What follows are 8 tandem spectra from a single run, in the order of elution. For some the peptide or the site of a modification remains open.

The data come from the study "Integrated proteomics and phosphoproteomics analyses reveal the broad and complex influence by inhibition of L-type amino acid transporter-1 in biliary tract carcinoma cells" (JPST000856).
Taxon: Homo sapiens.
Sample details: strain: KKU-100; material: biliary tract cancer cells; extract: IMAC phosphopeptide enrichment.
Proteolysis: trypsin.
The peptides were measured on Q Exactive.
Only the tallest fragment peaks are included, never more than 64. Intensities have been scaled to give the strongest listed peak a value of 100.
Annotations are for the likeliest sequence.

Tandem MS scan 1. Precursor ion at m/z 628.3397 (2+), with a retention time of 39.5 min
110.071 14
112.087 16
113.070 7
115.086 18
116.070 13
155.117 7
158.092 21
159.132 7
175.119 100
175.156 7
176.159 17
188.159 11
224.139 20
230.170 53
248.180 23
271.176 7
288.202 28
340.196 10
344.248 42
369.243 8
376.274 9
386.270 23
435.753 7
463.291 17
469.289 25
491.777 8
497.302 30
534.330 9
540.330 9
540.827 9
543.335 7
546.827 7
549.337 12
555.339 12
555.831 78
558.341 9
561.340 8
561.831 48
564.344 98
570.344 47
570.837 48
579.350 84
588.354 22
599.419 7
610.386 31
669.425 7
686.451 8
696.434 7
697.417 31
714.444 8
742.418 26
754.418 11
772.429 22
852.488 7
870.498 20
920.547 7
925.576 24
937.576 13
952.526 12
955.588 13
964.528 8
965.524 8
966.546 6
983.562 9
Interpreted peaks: 112.087: imm R-NH3, 158.092: y1-NH3, 175.119: y1, 230.170: tag ion, 271.176: y2-NH3, 288.202: y2, 386.270: b1, 435.753: b7-H3PO4 2+, 497.302: b3-NH3, 579.350: precursor-H3PO4 2+, 610.386: b4-NH3, 686.451: a5, 696.434: b5-H2O, 697.417: b5-NH3, 714.444: b5, 772.429: y8-H3PO4, 870.498: b7-H3PO4
Candidates, best first:
- [TMT6plex]-RGALSSS[Phospho]LR (confidence 0.85)
- [TMT6plex]-RGALSS[Phospho]SLR (confidence 0.15)
These differ only in where the modification sits.
Calculated monoisotopic mass: 1254.6648 Da
Precursor error: +0.0 ppm
Matched intensity: 37%
Protein match: IQ motif and SEC7 domain-containing protein 2 (IQSEC2, Q5JU85)

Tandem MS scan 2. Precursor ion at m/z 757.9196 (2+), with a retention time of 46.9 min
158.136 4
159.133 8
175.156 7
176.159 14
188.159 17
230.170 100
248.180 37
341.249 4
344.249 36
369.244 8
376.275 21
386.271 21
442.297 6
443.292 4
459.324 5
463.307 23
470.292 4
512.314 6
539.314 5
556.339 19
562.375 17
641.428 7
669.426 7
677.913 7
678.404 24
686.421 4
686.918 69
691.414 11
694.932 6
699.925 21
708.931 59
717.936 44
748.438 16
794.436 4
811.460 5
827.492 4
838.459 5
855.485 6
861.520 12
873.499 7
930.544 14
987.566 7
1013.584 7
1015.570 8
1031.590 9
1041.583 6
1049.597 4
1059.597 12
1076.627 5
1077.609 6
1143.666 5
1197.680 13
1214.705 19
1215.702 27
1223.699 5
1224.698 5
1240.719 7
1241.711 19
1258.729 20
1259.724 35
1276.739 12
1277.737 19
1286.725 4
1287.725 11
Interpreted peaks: 230.170: tag ion, 376.275: y1, 386.271: b1, 459.324: a2, 463.307: y2, 470.292: b2-NH3, 556.339: b3-H3PO4, 562.375: y3, 669.426: b4-H3PO4, 691.414: y4, 708.931: precursor-H3PO4 2+, 748.438: y5, 855.485: b6-H3PO4, 861.520: y6, 930.544: y7-H3PO4, 1031.590: y8-H3PO4, 1041.583: b8-H3PO4
Candidates, best first:
- [TMT6plex]-RTS[Phospho]LGEVSK[TMT6plex] (confidence 0.95)
Calculated monoisotopic mass: 1513.8271 Da
Precursor error: -1.6 ppm
Matched intensity: 36%
Protein match: Neurabin-1 (PPP1R9A, Q9ULJ8)

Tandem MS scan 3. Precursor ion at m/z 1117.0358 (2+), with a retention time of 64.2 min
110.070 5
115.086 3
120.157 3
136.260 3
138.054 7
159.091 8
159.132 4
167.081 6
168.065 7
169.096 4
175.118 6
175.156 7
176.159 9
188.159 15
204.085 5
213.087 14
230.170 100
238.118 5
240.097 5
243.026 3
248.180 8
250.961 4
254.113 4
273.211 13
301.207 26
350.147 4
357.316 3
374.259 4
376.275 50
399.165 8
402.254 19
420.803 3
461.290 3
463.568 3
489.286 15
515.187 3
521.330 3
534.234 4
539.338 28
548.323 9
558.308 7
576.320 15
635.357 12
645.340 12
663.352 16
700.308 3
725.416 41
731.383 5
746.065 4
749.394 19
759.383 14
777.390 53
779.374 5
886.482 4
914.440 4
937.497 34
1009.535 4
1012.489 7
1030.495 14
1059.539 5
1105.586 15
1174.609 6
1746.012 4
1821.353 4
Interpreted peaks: 159.091: imm W, 169.096: internal PA, 213.087: internal PD, 230.170: tag ion, 273.211: a1, 301.207: b1, 350.147: internal WY, 374.259: a2, 376.275: y1, 399.165: internal PDW, 402.254: b2, 461.290: a3, 489.286: b3, 521.330: y2-H2O, 539.338: y2, 548.323: a4, 558.308: b4-H2O, 576.320: b4, 635.357: a5, 645.340: b5-H2O, 663.352: b5, 725.416: y3, 749.394: a6, 759.383: b6-H2O, 777.390: b6, 937.497: y5, 1030.495: b9-H3PO4, 1105.586: y7, 1174.609: y8-H3PO4
Candidates, best first:
- [TMT6plex]-ATSSSNPSS[Phospho]PAPDWYK[TMT6plex] (confidence 0.95)
Calculated monoisotopic mass: 2232.0506 Da
Precursor error: +2.9 ppm
Matched intensity: 76%
Protein match: Transcriptional regulator ATRX (ATRX, P46100)

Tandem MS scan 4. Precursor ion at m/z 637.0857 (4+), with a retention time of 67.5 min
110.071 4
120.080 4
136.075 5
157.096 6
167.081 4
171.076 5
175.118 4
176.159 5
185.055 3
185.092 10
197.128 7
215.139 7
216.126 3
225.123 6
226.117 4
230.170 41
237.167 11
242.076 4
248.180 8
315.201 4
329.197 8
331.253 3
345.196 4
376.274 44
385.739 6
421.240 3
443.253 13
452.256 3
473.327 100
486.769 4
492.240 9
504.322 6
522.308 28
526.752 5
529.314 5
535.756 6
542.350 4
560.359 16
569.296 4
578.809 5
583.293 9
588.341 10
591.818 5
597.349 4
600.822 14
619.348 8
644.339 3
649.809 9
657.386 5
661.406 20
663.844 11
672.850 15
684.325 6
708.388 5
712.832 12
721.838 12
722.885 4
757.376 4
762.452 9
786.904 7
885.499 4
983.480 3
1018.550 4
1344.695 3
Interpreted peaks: 157.096: internal GV, 167.081: internal SP-H2O, 185.092: internal SP, 197.128: internal LT-H2O, 215.139: internal LT, 230.170: tag ion, 237.167: y2 2+, 329.197: b4-H3PO4 2+, 376.274: y1, 385.739: b5-H3PO4 2+, 443.253: b6-H3PO4 2+, 473.327: y2, 486.769: b7-H3PO4 2+, 492.240: b6 2+, 526.752: b7-H2O 2+, 535.756: b7 2+, 542.350: y3-H2O, 560.359: y3, 583.293: b8-H2O 2+, 600.822: b9-H3PO4 2+, 644.339: b10-H3PO4 2+, 649.809: b9 2+, 657.386: b4-H3PO4, 661.406: y4, 672.850: b11-H3PO4 2+, 684.325: b10-H2O 2+, 712.832: b11-H2O 2+, 721.838: b11 2+, 762.452: y5, 786.904: b13-H3PO4 2+, 885.499: b6-H3PO4, 983.480: b6, 1344.695: b11-H3PO4
Candidates, best first:
- [TMT6plex]-TRTS[Phospho]IDSIDSGVELTTSPK[TMT6plex] (confidence 0.50)
- [TMT6plex]-T[Phospho]RTSIDSIDSGVELTTSPK[TMT6plex] (confidence 0.25)
- [TMT6plex]-TRT[Phospho]SIDSIDSGVELTTSPK[TMT6plex] (confidence 0.25)
These differ only in where the modification sits.
Protein match: Monocarboxylate transporter 7 (SLC16A6, O15403)

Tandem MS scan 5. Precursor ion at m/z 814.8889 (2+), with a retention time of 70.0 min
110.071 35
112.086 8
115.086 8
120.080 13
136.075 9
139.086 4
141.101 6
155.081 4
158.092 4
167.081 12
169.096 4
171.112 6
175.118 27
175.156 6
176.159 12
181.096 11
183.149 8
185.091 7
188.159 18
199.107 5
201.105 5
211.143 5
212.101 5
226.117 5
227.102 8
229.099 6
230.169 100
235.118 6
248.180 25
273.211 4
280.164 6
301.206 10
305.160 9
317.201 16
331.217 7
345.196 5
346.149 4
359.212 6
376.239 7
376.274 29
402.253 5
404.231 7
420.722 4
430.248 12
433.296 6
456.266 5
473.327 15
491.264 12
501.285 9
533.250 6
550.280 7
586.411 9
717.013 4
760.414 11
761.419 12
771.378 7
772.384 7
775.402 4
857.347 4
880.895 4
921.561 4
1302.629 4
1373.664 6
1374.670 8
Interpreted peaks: 112.086: imm R-NH3, 120.080: imm F, 158.092: y1-NH3, 175.118: y1, 230.169: tag ion, 305.160: y2-NH3, 317.201: b1, 376.239: a2, 404.231: b2, 491.264: b3, 533.250: y4-NH3, 550.280: y4, 760.414: y6, 771.378: b6-H3PO4
Candidates, best first:
- [TMT6plex]-SSSPNS[Phospho]PLPMFR (confidence 0.95)
- [TMT6plex]-SSS[Phospho]PNSPLPMFR (confidence 0.05)
These differ only in where the modification sits.
Calculated monoisotopic mass: 1627.7632 Da
Precursor error: +0.0 ppm
Matched intensity: 36%
Protein match: C-myc promoter-binding protein (DENND4A, Q7Z401)

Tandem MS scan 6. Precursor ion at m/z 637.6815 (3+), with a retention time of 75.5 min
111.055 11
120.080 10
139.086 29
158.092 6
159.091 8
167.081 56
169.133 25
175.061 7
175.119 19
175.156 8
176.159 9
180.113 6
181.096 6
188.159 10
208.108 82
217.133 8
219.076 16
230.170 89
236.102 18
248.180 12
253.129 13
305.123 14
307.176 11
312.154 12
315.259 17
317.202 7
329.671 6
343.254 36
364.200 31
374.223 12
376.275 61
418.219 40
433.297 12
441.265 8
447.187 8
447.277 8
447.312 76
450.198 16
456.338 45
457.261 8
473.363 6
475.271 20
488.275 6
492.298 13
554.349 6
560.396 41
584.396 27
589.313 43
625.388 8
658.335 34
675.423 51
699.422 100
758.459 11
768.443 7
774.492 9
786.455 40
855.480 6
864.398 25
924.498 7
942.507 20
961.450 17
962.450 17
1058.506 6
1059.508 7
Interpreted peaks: 230.170: tag ion, 312.154: internal PVD, 315.259: a1, 343.254: b1, 376.275: y1, 447.312: y2, 456.338: b2, 560.396: y3, 584.396: b3, 675.423: y4, 699.422: b4, 758.459: a5, 768.443: b5-H2O, 774.492: y5, 786.455: b5, 855.480: b6-H2O, 942.507: b7-H3PO4
Candidates, best first:
- [TMT6plex]-LLQDSSS[Phospho]PVDLAK[TMT6plex] (confidence 0.85)
- [TMT6plex]-LLQDSS[Phospho]SPVDLAK[TMT6plex] (confidence 0.15)
These differ only in where the modification sits.
Calculated monoisotopic mass: 1910.0168 Da
Precursor error: +3.1 ppm
Matched intensity: 46%
Protein match: Nuclear receptor coactivator 2 (NCOA2, Q15596)

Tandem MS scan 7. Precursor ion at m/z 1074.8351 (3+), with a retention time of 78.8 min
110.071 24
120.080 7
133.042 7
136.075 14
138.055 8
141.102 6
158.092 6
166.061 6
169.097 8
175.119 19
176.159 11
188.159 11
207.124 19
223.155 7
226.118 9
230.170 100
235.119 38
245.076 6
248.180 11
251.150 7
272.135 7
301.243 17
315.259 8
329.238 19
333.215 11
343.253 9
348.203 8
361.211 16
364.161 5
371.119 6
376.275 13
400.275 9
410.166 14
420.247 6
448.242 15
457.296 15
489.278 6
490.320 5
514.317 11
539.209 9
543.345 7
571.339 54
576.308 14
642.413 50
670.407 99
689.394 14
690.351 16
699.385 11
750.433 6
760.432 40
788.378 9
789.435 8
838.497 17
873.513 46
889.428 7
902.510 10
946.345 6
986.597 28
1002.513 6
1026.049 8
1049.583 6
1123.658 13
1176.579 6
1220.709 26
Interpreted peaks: 110.071: imm H, 133.042: imm C(cam), 136.075: imm Y, 141.102: internal PA-CO, 158.092: y1-NH3, 169.097: internal PA, 175.119: y1, 207.124: internal PH-CO, 223.155: internal HL-CO, 226.118: internal PAG, 230.170: tag ion, 235.119: internal PH, 245.076: internal DE, 251.150: internal HL, 272.135: y2-NH3, 301.243: a1, 329.238: b1, 348.203: internal PHL, 457.296: b2, 489.278: y4, 514.317: b3, 543.345: a4, 571.339: b4, 576.308: y5, 642.413: a5, 670.407: b5, 689.394: y6, 750.433: b6-NH3, 760.432: y7, 838.497: b7, 873.513: y8, 986.597: y9, 1123.658: y10, 1220.709: y11
Candidates, best first:
- [TMT6plex]-VQGGVPAGS[Phospho]DEYEDEC[Carbamidomethyl]PHLIALSSLNR (confidence 0.85)
- [TMT6plex]-VQGGVPAGSDEY[Phospho]EDEC[Carbamidomethyl]PHLIALSSLNR (confidence 0.15)
These differ only in where the modification sits.
Calculated monoisotopic mass: 3221.4903 Da
Precursor error: -2.1 ppm
Matched intensity: 74%
Protein match: Serine/threonine-protein kinase RIO2 (RIOK2, Q9BVS4)

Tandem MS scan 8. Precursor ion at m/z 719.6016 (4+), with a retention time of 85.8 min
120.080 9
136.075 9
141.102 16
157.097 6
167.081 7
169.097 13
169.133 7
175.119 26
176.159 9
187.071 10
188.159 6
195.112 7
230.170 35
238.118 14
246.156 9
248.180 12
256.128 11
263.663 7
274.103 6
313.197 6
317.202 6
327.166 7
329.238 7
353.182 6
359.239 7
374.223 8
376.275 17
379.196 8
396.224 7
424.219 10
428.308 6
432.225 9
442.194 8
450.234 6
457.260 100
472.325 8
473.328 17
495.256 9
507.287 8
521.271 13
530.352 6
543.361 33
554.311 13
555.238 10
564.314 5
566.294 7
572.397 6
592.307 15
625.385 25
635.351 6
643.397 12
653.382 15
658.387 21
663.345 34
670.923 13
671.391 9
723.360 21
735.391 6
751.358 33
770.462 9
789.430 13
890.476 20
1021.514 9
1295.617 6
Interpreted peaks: 175.119: y1, 230.170: tag ion, 238.118: internal PSA-H2O, 246.156: y2, 256.128: internal PSA, 274.103: internal SGE, 317.202: b1, 327.166: internal PSAA, 353.182: internal PPSA, 359.239: y3, 374.223: b2, 379.196: internal PPPS, 424.219: internal PPSAA, 442.194: internal PASGE, 450.234: internal PPPSA, 457.260: b3-H3PO4, 472.325: y4, 495.256: internal PPSAAA, 521.271: internal PPPSAA, 543.361: y5, 554.311: b4-H3PO4, 555.238: b3, 653.382: b5-H3PO4, 658.387: y6, 723.360: a5, 751.358: b5, 789.430: y7, 890.476: y8, 1021.514: y9
Candidates, best first:
- [TMT6plex]-SGT[Phospho]PVPPPSAAAAPASGEMTMDALLAR (confidence 0.99)
Calculated monoisotopic mass: 2874.3860 Da
Precursor error: -3.0 ppm
Matched intensity: 58%
Protein match: Ankyrin repeat and LEM domain-containing protein 2 (ANKLE2, Q86XL3)